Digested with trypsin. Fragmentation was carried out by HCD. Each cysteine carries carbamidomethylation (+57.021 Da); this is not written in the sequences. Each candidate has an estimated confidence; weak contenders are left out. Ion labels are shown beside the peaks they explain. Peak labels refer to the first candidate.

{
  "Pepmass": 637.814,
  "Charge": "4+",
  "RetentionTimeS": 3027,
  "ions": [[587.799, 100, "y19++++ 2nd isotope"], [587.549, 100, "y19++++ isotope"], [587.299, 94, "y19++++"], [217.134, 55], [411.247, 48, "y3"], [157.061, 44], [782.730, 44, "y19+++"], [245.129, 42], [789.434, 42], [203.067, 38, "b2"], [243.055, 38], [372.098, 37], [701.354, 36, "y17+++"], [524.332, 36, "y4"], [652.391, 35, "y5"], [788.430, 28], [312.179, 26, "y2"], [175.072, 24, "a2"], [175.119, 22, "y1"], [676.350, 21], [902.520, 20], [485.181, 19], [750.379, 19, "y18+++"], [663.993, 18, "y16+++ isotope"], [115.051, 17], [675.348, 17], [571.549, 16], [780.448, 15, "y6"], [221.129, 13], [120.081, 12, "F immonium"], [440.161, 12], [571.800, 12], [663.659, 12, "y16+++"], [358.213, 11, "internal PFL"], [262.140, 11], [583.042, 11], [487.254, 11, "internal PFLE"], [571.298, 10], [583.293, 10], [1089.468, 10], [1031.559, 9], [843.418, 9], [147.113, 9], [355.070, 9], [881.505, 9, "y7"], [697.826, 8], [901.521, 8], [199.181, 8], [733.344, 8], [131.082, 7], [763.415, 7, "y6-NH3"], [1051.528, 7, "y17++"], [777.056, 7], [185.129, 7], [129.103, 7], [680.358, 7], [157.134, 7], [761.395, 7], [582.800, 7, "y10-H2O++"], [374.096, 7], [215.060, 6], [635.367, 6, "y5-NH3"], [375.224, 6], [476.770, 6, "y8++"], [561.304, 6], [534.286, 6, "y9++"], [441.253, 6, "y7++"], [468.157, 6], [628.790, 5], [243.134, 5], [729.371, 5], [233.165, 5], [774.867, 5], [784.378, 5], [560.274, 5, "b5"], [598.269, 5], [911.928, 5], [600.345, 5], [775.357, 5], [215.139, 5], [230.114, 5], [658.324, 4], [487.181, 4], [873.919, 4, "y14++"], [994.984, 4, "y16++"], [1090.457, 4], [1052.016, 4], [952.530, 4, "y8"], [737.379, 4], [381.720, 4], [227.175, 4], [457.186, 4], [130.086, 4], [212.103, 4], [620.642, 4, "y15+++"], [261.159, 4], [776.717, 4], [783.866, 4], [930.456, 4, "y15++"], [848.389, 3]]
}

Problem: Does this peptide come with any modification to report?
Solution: Yes, this peptide carries oxidation on M10.

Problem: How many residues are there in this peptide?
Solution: The peptide has 21 residues.

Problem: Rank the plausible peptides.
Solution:
#1 SDPFLEIFRM[Oxidation]NDDATQQLVHR (prob. 0.99)